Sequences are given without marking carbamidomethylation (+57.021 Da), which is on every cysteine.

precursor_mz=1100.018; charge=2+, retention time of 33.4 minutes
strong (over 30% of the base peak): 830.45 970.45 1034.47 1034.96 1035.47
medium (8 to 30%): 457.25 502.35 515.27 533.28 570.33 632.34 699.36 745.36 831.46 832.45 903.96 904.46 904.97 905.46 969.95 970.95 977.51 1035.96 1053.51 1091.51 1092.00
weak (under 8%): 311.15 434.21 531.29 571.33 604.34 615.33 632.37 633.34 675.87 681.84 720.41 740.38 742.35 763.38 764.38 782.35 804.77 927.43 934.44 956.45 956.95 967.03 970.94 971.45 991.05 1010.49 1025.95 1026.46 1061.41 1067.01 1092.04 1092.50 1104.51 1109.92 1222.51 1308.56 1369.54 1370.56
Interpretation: ASSSTVVMQDESFPACKIEL
P(correct): 99%
Other contenders: none close
Elemental formula: C93H151N23O34S2; Monoisotopic mass: 2198.0235 Da; Matched intensity: 42%; Cleavages seen: 10 of 19; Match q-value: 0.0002; From protein: Microtubule-associated protein 1B (MAP1B, P46821); Taxon: Homo sapiens; Stretches of unproven order: A1-T5, D10-S12, P14-C16, K17-I18
Peak annotations:
y4: 502.35
y7 +PAC: 830.45
y8 +F: 977.51
y11 +DES: 1308.56
b5: 434.21
b6 +V: 533.28
b7 +V: 632.34
b8 +M: 763.38
b12: 1222.51
b13 +F: 1369.54
b18^2: 969.95
b19^2 +E: 1034.96
b6-H2O: 515.27
b8-H2O: 745.36
a7: 604.34
p-NH3^2: 1092.00
y7 13C: 831.46

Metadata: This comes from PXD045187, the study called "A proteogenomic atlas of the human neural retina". The material is from Homo sapiens. Experimental condition: material: neural retina; clinical group: healthy (no visual impairment). The protease here was chymotrypsin. The instrument was timsTOF Pro 2. Low-resolution MS/MS; allow 0.5 m/z on fragment masses.